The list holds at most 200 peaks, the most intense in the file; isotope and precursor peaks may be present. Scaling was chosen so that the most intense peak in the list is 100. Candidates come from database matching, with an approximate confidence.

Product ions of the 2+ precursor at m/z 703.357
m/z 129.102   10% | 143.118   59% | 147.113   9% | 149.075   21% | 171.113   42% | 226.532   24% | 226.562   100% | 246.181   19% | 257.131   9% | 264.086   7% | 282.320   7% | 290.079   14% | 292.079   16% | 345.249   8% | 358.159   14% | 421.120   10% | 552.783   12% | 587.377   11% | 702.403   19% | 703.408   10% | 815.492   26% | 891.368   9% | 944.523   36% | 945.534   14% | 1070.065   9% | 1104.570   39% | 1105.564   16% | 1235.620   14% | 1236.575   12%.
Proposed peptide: AVMC[Carbamidomethyl]EIDELVVK (99%)
PTMs: carbamidomethylation on C4 | Backbone bonds with an ion: 8 of 11 | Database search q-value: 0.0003 | Source protein: Polyamine aminopropyltransferase (speE, A0A1M7SWV7) | Observed mass: 1404.699 Da
Interpreted peaks: 147.113 y(1), 246.181 y(2), 345.249 y(3), 587.377 y(5), 815.492 y(7), 944.523 y(8), 1104.570 y(9), 552.783 y(9)++, 1235.620 y(10), 171.113 b(2), 129.102 y(1)-H2O, 143.118 a(2), 290.079 int. C[Carbamidomethyl]E, 292.079 int. MC[Carbamidomethyl], 358.159 int. EID, 421.120 int. MC[Carbamidomethyl]E, 945.534 y(8) M+1, 1105.564 y(9) M+1

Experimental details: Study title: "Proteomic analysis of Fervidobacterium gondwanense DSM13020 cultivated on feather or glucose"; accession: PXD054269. The specimen is from Fervidobacterium gondwanense DSM 13020. Sample conditions: strain: DSM 13020; genome: CP126501. The proteins had been digested by trypsin. Tandem mass spectra were obtained on Orbitrap Exploris 480.